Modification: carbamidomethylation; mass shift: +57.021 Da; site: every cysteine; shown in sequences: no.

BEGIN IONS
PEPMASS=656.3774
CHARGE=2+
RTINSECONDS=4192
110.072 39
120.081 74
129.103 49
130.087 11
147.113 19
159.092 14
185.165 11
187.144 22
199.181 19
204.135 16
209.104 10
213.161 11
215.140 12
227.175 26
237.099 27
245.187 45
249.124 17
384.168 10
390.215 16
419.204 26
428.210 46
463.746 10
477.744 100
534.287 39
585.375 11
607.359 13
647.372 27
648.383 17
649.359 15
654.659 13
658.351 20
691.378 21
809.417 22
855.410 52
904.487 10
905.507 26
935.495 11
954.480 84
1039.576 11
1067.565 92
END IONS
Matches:
1. RHPDYSVVLLL (prob. 0.55)
Peak assignments:
- y2 +LL, 245.19
- b7, 855.41
- b7²⁺, 428.21
- b8 +V, 954.48
- b8²⁺, 477.74
- b9 +L, 1067.57
- b9²⁺, 534.29
- y2-H2O, 227.18
- b7-H2O²⁺, 419.20
- a9, 1039.58
- precursor-H2O²⁺, 647.37
- int VL-CO, 185.17
- int VL, 213.16
- H immonium, 110.07

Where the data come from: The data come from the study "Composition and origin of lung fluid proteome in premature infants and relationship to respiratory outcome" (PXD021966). Species: Homo sapiens. Cleaved with trypsin. Precursors were fragmented using HCD; instrument: Q Exactive.